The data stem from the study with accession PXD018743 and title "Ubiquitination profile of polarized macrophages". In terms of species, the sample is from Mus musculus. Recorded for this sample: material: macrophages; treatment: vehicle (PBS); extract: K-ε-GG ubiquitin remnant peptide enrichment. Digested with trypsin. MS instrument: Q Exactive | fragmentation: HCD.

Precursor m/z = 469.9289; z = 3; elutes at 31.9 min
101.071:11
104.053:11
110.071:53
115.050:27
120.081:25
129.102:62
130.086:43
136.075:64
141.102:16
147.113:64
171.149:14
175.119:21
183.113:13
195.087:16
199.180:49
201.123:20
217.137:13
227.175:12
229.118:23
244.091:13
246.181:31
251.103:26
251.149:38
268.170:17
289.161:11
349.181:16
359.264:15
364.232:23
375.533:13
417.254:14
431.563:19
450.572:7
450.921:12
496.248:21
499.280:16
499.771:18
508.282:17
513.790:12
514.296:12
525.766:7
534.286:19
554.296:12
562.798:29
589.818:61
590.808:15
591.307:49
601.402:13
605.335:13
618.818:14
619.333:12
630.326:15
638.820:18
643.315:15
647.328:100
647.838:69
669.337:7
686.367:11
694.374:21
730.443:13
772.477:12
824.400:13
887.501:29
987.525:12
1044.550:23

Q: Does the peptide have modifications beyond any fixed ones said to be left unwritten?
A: Yes, record carbamidomethylation on C6 and a diglycine remnant of ubiquitin on K8.

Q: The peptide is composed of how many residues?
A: Residue count: 11.

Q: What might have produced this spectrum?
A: {"ILHGPC[+57.0215]EK[+114.0429]IVK": "secure"}

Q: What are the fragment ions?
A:
147.113,y1
129.102,y1-H2O
110.071,Imm-H
591.307,y9²⁺
199.180,a2
130.086,y1-NH3
246.181,y2
1044.550,y8
364.232,b3
359.264,y3
730.443,y5
601.402,y4
987.525,y7
227.175,b2

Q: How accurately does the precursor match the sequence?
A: m/z calculated: 469.9307. Resulting error: -3.9 ppm.

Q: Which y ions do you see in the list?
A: y1, y2, y3, y4, y5, y7, y8 and y9.

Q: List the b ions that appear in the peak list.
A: b2 and b3.